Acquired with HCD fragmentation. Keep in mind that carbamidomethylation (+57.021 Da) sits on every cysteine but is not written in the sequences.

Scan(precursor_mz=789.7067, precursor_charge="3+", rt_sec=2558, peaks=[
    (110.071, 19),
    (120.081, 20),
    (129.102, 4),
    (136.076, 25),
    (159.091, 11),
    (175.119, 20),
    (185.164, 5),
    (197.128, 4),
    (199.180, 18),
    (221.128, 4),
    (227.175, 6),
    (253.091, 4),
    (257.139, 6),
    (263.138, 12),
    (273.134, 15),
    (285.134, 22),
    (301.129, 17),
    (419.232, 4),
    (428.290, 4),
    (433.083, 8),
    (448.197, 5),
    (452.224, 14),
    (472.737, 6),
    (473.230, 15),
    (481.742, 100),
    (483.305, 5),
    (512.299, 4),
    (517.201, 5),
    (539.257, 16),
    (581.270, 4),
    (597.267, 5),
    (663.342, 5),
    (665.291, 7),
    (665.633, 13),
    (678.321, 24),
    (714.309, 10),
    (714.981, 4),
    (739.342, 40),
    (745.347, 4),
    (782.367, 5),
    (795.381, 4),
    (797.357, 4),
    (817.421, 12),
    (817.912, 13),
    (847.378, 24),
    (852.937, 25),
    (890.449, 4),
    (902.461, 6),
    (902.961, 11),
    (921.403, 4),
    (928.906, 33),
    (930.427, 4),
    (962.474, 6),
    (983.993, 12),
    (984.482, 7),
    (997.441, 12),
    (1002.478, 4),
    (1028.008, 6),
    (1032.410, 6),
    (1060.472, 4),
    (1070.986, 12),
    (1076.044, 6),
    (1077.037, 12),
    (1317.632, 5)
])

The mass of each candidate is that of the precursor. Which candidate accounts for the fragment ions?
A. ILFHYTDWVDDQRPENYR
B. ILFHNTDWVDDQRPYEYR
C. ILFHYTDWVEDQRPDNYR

The peptide is ILFHYTDWVDDQRPENYR (A). Ion types: b and y; matched: 14 for A, 5 for B and 9 for C.

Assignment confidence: firm, 99%
Peaks accounted for: 110.07 is imm. H, 120.08 is imm. F, 136.08 is imm. Y, 159.09 is imm. W, 175.12 is y1, 199.18 is a2, 227.18 is b2, 257.14 is internal-FH-28, 273.13 is internal-HY-28, 285.13 is internal-FH, 301.13 is internal-HY, 448.20 is internal-FHY, 452.22 is y3, 472.74 is y7-18(2+), 473.23 is y7-17(2+), 481.74 is y7(2+), 517.20 is internal-HYTD, 539.26 is y8(2+), 581.27 is y4, 678.32 is y5, 739.34 is y11(2+), 847.38 is y13(2+), 890.45 is b7, 928.91 is y14(2+), 962.47 is y7, 997.44 is y15(2+), 1060.47 is y8-17, 1070.99 is y16(2+)